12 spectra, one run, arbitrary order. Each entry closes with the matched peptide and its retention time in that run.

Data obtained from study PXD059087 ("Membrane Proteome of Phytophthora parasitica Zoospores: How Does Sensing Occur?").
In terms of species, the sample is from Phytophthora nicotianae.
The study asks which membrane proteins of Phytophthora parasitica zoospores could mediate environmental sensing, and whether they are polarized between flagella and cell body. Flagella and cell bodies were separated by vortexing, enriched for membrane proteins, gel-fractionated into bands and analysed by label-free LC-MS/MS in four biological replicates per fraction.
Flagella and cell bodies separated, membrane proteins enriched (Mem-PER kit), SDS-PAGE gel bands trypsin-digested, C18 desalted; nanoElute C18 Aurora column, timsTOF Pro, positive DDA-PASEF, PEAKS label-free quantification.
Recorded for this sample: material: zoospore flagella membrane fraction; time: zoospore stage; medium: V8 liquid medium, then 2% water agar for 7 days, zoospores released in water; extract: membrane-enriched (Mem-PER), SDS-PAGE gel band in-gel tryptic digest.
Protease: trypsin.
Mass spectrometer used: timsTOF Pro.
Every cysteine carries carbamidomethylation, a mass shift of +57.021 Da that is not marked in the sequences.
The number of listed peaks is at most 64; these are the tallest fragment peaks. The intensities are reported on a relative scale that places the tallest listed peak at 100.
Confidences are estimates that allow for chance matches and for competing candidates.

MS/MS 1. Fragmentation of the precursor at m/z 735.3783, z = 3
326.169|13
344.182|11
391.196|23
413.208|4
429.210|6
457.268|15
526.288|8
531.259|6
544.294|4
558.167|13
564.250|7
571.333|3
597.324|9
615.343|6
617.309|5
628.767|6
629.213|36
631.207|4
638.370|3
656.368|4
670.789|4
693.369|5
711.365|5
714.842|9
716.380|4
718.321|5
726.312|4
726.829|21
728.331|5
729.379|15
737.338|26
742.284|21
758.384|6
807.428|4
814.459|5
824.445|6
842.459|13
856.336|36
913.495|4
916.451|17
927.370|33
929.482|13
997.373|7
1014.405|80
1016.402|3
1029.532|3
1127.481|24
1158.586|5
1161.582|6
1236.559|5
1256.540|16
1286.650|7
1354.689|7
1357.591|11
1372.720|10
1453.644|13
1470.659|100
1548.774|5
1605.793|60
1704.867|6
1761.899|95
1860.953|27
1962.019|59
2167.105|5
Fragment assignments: 1761.899 y16; 1605.793 y14; 1962.019 y18; 1860.953 y17; 391.196 int. YVQ; 729.379 precursor-H2O³⁺; 326.169 b3-H2O; 929.482 y8; 344.182 b3; 1286.650 y11; 1704.867 y15; 693.369 y12²⁺; 814.459 y7; 1548.774 y13; 1158.586 y10; 656.368 b7; 1029.532 b10-NH3
Best candidate: ELTVGVGYVQTQDTLDGRPR [90%]
RT (min): 27.3

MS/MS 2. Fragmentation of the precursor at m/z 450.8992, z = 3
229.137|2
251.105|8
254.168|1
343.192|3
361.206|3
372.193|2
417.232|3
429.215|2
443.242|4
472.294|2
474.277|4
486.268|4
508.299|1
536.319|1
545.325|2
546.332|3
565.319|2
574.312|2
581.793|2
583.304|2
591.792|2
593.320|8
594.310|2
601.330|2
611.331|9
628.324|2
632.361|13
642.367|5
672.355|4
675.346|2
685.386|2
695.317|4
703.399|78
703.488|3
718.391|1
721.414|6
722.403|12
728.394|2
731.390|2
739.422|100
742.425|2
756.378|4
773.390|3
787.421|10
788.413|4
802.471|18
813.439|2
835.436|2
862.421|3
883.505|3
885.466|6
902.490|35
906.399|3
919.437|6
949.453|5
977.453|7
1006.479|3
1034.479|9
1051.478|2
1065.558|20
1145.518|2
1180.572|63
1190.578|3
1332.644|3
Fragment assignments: 739.422 y7; 1180.572 y10; 902.490 y8; 1065.558 y9; 722.403 y7-NH3; 593.320 int. PRPNAG; 885.466 y8-NH3; 642.367 y6; 486.268 y5; 581.793 y10-H2O²⁺; 372.193 y4-NH3
Best candidate: GIDYYPRPNAGK [99%]
Probable second peptide in the scan: VVASAIVDK (2+), giving 361.206 y3; 632.361 y6; 703.399 y7; 802.471 y8
RT (min): 12.8

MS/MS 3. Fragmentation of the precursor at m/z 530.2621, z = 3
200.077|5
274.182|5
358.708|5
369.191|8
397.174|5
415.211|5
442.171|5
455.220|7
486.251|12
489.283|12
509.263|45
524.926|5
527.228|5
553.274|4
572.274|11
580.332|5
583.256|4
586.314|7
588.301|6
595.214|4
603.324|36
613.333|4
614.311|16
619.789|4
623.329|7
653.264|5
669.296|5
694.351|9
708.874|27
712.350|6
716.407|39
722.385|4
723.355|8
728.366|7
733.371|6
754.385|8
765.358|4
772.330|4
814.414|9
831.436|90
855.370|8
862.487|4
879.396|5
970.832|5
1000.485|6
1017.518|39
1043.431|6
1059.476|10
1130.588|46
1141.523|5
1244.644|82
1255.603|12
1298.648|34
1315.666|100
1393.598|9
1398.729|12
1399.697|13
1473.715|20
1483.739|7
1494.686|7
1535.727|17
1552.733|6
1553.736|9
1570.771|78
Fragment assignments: 1315.666 y11; 831.436 y7; 1244.644 y10; 1130.588 y9; 509.263 y8²⁺; 1017.518 y8; 716.407 y6; 603.324 y5; 1298.648 y11-NH3; 708.874 y12²⁺; 614.311 y10-NH3²⁺; 1399.697 y12-NH3; 1398.729 y12-H2O; 489.283 y4; 572.274 b6; 814.414 y7-NH3; 855.370 b8-H2O; 728.366 y13-H2O²⁺; 1000.485 y8-NH3; 358.708 y6²⁺
Best candidate: DGTANLWDLNEGKR [99%]
RT (min): 24.5

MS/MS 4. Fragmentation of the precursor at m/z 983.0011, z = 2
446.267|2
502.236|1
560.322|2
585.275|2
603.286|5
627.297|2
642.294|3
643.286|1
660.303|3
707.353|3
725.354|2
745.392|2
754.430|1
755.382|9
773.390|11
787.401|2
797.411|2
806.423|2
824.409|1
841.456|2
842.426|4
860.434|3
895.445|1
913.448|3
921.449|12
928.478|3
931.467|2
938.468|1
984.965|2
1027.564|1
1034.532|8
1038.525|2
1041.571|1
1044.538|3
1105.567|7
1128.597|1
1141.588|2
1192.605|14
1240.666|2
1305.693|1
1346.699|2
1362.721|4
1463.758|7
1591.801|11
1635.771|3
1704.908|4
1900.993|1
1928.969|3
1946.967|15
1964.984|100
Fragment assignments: 1964.984 precursor; 1192.605 y11; 921.449 y8; 1591.801 y15; 773.390 b7; 755.382 b7-H2O; 1034.532 y9; 1463.758 y14; 1105.567 y10; 603.286 b5; 1704.908 y16; 1362.721 y13; 660.303 b6; 642.294 b6-H2O; 707.353 y6; 860.434 b8; 1044.538 b10; 913.448 b9-H2O; 806.423 y7; 446.267 y4; 560.322 y5; 585.275 b5-H2O; 745.392 a7; 931.467 b9; 787.401 y15-H2O²⁺; 1305.693 y12; 643.286 b6-NH3; 1041.571 y10-CH4SO; 502.236 b4
Best candidate: EMIQTGISAIDVM[Oxidation]NSIAR [99%]
RT (min): 32.2

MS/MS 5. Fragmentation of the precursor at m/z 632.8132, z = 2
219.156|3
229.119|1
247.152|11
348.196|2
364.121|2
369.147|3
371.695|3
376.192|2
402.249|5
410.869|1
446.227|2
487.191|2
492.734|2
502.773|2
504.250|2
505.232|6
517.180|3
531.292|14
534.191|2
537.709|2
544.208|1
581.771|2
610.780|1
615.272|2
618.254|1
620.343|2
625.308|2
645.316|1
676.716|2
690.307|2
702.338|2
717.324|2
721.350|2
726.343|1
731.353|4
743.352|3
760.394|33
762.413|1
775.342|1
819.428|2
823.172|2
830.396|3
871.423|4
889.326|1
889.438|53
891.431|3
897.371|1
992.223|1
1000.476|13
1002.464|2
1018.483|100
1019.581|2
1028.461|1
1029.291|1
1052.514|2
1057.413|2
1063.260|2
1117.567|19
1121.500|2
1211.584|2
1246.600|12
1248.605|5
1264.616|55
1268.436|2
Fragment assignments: 1018.483 y8; 1264.616 precursor; 889.438 y7; 760.394 y6; 1117.567 y9; 531.292 y4; 1000.476 y8-H2O; 505.232 b4; 402.249 y3; 871.423 y7-H2O; 371.695 y6-H2O²⁺; 717.324 b6-NH3; 615.272 b5-H2O; 348.196 a3; 376.192 b3; 229.119 int. VE
Best candidate: FVEEQTENLR [99%]
RT (min): 14.3

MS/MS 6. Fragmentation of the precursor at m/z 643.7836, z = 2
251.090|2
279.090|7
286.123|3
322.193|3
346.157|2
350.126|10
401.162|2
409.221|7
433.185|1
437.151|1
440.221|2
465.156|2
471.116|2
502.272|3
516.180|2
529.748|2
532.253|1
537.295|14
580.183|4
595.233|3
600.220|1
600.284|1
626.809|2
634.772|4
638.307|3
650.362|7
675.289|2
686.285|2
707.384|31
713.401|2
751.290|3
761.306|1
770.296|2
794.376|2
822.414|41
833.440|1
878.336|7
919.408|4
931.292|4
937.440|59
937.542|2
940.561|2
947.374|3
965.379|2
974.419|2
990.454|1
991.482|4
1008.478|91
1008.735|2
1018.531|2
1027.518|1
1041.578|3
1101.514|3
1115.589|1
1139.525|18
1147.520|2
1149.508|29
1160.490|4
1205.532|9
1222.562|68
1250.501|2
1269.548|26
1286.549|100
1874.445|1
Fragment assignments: 1286.549 precursor; 1008.478 y9; 937.440 y8; 822.414 y7; 707.384 y6; 1139.525 y10; 350.126 b3; 878.336 b8; 650.362 y5; 409.221 y3; 580.183 b5; 634.772 precursor-H2O²⁺; 322.193 y2; 947.374 b9-H2O; 286.123 b3-CH4SO; 965.379 b9; 465.156 b4; 251.090 a2; 516.180 b5-CH4SO; 686.285 b7-CH4SO; 990.454 y9-H2O; 437.151 a4
Best candidate: M[Oxidation]MADDGLQSFR [95%]
RT (min): 20.9

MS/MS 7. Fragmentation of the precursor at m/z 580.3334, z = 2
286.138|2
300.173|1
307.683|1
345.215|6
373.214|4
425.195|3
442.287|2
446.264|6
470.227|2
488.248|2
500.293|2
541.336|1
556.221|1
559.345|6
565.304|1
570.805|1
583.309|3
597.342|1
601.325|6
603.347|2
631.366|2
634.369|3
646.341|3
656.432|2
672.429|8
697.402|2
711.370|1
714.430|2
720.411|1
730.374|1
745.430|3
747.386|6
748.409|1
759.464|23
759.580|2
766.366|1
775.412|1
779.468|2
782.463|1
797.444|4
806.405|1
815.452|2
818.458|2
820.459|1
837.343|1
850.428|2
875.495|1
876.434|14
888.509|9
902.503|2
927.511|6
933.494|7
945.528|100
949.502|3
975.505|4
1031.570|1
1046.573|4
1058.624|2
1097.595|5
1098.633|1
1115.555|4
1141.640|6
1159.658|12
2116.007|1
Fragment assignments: 945.528 y9; 759.464 y7; 1159.658 precursor; 888.509 y8; 672.429 y6; 927.511 y9-H2O; 446.264 y4; 601.325 b6; 345.215 y3; 559.345 y5; 797.444 b8-H2O; 583.309 b6-H2O; 1058.624 y10; 470.227 b5-H2O; 815.452 b8; 541.336 y5-H2O
Best candidate: TLGESLLTPTK [99%]
RT (min): 25.1

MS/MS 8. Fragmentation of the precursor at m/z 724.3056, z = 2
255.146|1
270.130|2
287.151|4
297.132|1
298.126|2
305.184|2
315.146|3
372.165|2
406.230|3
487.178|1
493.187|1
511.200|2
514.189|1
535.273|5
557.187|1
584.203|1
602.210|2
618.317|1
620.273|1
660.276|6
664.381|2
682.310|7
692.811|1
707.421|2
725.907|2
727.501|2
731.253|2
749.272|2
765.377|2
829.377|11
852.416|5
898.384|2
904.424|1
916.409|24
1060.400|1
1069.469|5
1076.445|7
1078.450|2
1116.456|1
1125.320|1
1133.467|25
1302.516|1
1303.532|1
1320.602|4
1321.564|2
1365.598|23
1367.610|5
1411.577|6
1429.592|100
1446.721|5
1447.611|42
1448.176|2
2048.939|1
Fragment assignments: 1447.611 precursor; 1133.467 y10; 916.409 y8; 829.377 y7; 1076.445 y9; 682.310 y6; 660.276 y11²⁺; 535.273 y5; 852.416 y8-CH4SO; 1069.469 y10-CH4SO; 287.151 a2; 406.230 y4; 315.146 b2; 765.377 y7-CH4SO; 749.272 b6-NH3; 305.184 y3; 372.165 b3; 602.210 b5-NH3; 297.132 b2-H2O; 1302.516 y11-NH3; 514.189 b4-H2O
Best candidate: QWGCSFM[Oxidation]ETSAK [99%]
RT (min): 16.8

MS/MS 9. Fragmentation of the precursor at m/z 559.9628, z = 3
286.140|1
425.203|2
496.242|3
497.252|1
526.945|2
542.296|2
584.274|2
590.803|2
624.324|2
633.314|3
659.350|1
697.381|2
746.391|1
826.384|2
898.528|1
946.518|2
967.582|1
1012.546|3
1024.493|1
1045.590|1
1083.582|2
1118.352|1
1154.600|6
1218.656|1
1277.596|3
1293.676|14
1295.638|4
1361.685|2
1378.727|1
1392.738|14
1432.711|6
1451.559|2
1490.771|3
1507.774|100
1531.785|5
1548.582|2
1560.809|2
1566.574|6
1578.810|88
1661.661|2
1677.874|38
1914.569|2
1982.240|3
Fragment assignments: 1507.774 y12; 1578.810 y13; 1677.874 precursor; 1293.676 y10; 1392.738 y11; 1531.785 b13; 1490.771 y12-NH3; 496.242 y4; 425.203 y3; 590.803 y9²⁺; 526.945 y13³⁺; 1560.809 y13-H2O; 1045.590 b9; 898.528 b8; 1024.493 y8; 286.140 b3
Best candidate: VADVIRPFFHAYDK [99%]
RT (min): 27.8

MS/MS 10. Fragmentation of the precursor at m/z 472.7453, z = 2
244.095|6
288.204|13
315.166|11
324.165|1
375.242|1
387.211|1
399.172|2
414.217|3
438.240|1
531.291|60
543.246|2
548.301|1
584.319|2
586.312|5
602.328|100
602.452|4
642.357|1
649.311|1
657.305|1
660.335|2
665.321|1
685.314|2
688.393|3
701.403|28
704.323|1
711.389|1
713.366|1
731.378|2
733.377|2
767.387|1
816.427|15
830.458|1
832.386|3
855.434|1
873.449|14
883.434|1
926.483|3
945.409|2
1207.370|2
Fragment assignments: 602.328 y6; 531.291 y5; 701.403 y7; 816.427 y8; 873.449 y9; 288.204 y2; 244.095 b3; 584.319 y6-H2O; 855.434 y9-H2O
Best candidate: AGDVAGADLR [99%]
RT (min): 10.7

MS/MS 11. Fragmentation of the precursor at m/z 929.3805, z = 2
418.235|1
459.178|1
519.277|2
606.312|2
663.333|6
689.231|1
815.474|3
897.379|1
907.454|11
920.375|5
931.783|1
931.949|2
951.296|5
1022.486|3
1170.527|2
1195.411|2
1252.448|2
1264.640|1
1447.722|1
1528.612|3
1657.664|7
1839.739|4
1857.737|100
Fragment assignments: 1857.737 precursor; 907.454 y9; 1657.664 y15; 663.333 y7; 920.375 precursor-H2O²⁺; 951.296 b8; 1528.612 y14; 1022.486 y10; 519.277 y5; 1195.411 b10; 1252.448 b11; 606.312 y6; 459.178 b4; 689.231 b6; 897.379 precursor-CH4SO²⁺; 418.235 y4
Best candidate: AEEEDDM[Oxidation]DPFGSTSSPK [99%]
RT (min): 17.3

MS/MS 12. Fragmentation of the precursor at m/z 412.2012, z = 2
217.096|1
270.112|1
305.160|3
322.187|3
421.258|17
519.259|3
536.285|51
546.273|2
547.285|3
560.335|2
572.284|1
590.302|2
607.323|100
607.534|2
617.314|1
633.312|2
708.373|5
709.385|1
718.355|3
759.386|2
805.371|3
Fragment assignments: 607.323 y5; 536.285 y4; 421.258 y3; 708.373 y6; 322.187 y2; 305.160 y2-NH3; 519.259 y4-NH3; 590.302 y5-NH3; 270.112 b3-H2O
Best candidate: DTADVFR [99%]
RT (min): 15.2